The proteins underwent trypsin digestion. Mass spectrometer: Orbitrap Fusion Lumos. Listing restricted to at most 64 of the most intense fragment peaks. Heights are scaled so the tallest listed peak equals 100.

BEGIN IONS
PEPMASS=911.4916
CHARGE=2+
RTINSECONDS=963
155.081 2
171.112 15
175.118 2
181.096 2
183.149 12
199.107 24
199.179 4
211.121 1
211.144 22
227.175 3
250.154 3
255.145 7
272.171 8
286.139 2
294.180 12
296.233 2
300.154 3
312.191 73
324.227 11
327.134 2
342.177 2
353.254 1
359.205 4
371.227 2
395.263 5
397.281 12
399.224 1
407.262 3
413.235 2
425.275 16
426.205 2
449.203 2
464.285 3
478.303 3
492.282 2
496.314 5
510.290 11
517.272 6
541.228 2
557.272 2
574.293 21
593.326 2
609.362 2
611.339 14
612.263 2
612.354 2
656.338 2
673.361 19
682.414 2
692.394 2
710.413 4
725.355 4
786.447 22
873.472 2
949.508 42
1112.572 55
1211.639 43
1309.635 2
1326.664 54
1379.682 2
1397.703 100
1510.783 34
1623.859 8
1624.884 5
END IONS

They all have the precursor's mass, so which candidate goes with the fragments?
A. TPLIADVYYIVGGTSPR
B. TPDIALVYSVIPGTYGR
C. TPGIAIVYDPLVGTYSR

Selected: A, TPLIADVYYIVGGTSPR.

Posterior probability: 99%
Labelled peaks:
m/z 171.112: a2
m/z 175.118: y1
m/z 181.096: b2-H2O
m/z 183.149: int(PL-CO)
m/z 199.107: b2
m/z 199.179: int(LI-CO)
m/z 211.144: int(PL)
m/z 227.175: int(LI)
m/z 255.145: y2-NH3
m/z 272.171: y2
m/z 286.139: int(ADV)
m/z 294.180: b3-H2O
m/z 300.154: int(IAD)
m/z 312.191: b3
m/z 324.227: int(PLI)
m/z 327.134: int(YY)
m/z 342.177: y3-NH3
m/z 359.205: y3
m/z 395.263: int(PLIA)
m/z 397.281: a4
m/z 399.224: int(IADV)
m/z 407.262: b4-H2O
m/z 425.275: b4
m/z 426.205: int(VYY)
m/z 449.203: int(ADVY)
m/z 478.303: b5-H2O
m/z 496.314: b5
m/z 510.290: int(PLIAD)
m/z 517.272: y5
m/z 541.228: int(DVYY)
m/z 557.272: y6-NH3
m/z 574.293: y6
m/z 593.326: b6-H2O
m/z 609.362: int(PLIADV)
m/z 611.339: b6
m/z 656.338: y7-NH3
m/z 673.361: y7
m/z 682.414: a7
m/z 692.394: b7-H2O
m/z 710.413: b7
m/z 786.447: y8
m/z 873.472: b8
m/z 949.508: y9
m/z 1112.572: y10
m/z 1211.639: y11
m/z 1309.635: y12-NH3
m/z 1326.664: y12
m/z 1379.682: y13-H2O
m/z 1397.703: y13
m/z 1510.783: y14
m/z 1623.859: y15